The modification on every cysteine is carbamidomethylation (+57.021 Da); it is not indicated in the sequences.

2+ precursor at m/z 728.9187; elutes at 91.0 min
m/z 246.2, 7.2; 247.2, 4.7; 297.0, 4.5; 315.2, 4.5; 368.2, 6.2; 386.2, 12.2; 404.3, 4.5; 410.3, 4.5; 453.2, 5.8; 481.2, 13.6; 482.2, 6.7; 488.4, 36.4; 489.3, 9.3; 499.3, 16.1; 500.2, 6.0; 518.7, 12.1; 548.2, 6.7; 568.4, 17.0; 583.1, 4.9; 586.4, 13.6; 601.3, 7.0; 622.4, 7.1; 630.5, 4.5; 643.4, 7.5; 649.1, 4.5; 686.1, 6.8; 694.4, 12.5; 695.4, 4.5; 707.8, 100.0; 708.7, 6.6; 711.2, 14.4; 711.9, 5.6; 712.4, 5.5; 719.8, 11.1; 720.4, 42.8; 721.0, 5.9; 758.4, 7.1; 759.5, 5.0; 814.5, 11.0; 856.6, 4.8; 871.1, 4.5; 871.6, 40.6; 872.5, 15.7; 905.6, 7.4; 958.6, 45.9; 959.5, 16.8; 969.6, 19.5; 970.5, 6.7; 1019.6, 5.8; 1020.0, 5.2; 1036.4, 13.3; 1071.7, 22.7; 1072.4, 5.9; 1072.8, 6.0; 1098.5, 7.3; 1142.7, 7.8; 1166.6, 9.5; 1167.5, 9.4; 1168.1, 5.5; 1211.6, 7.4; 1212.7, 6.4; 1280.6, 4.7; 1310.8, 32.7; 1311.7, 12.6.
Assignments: 246.2 y2 +VK; 488.4 y4 +EI; 814.5 y7 +NVL; 871.6 y8 +G; 958.6 y9 +S; 1071.7 y10 +L; 1142.7 y11 +A; 622.4 y12++ +T; 315.2 b4; 386.2 b5 +A; 499.3 b6 +L; 586.4 b7 +S; 643.4 b8 +G; 856.6 b10 +NV; 969.6 b11 +L; 1098.5 b12 +E; 1211.6 b13 +I; 1310.8 b14 +V; 368.2 b5-H2O; 481.2 b6-H2O; 568.4 b7-H2O; 720.4 parent-H2O++; 489.3 y4 iso1; 500.2 b6 iso1; 872.5 y8 iso1; 959.5 y9 iso1; 970.5 b11 iso1; 1212.7 b13 iso1; 1311.7 b14 iso1
Candidate sequences: {"AAATALSGNVLEIVK": "confident"}
Modified residues: none | Molecular formula: C64H113N17O21 | Precursor error: -4.7 ppm | Share of listed intensity explained: 58% | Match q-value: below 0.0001 | Source protein: Uncharacterized protein (AB1Y20_000385, A0AB34K7Z0) | Residues: 217-231 | Residues the ladder does not order: N9-V10

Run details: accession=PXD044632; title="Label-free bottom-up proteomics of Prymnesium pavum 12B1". Sample species: Prymnesium parvum. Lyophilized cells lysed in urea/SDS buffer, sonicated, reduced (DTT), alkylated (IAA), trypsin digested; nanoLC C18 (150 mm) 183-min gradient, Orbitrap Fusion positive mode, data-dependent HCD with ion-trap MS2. Sample conditions: strain: 12B1; material: lyophilized cell pellet; extract: tryptic peptides (urea/SDS lysate). Cleaved with trypsin. MS instrument: Orbitrap Fusion | fragmentation: CID. MS2 resolution: low (0.5 m/z tolerance).